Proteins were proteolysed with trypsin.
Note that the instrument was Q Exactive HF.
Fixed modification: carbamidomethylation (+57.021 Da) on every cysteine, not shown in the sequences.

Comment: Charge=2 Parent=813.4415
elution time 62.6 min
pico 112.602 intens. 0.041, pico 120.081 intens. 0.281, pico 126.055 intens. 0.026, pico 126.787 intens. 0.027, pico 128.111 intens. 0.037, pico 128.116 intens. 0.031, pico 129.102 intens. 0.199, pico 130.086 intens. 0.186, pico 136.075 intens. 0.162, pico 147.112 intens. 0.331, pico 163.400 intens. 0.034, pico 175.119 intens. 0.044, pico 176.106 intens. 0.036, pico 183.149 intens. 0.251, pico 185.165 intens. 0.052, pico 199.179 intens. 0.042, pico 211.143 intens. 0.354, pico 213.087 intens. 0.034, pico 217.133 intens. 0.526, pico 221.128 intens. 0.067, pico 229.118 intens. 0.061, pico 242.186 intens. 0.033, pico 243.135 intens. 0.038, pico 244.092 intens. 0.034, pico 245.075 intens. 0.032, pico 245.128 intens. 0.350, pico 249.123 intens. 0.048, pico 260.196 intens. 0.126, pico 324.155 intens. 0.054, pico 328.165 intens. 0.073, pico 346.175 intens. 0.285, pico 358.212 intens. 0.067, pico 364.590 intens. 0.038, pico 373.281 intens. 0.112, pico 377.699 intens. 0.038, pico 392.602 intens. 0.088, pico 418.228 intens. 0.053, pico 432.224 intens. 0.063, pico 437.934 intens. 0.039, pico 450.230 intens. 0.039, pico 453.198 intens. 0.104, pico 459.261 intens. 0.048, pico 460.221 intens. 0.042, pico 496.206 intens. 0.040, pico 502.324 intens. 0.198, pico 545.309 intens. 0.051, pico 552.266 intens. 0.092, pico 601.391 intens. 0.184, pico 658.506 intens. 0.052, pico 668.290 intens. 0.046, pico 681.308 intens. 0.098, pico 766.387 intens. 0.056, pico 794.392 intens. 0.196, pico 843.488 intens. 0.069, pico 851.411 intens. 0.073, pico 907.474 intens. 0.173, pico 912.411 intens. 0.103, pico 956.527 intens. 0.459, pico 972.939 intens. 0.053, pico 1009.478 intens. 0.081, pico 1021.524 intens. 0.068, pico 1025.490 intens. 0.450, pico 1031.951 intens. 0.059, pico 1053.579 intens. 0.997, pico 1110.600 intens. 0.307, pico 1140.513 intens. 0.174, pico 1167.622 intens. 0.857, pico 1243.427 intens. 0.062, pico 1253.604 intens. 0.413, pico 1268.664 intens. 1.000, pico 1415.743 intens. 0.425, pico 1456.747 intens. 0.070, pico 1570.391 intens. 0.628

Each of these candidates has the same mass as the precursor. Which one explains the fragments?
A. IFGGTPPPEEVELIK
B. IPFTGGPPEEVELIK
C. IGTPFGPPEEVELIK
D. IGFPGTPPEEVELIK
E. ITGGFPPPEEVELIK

B fits best. How many b and y ions does each candidate match? 9 for A, 16 for B, 10 for C, 9 for D and 9 for E.

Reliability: 0.99
What each peak is:
y12: 1268.664
y9: 1053.579
y11: 1167.622
int PF-CO: 217.133
y8: 956.527
b10: 1025.490
y13: 1415.743
b12: 1253.604
b2: 211.143
int PF: 245.128
y1: 147.112
y10: 1110.600
int PFT: 346.175
F immonium: 120.081
a2: 183.149
y1-H2O: 129.102
y4: 502.324
y1-NH3: 130.086
y5: 601.391
y2: 260.196
y3: 373.281
int PPEE: 453.198
int PPEEVE: 681.308
int PPEEV: 552.266
int PFT-H2O: 328.165
int FT-CO: 221.128
b3: 358.212
int EV: 229.118
int PPE: 324.155
int FT: 249.123
b4: 459.261
int PFTGG: 460.221
int EL: 243.135
y2-H2O: 242.186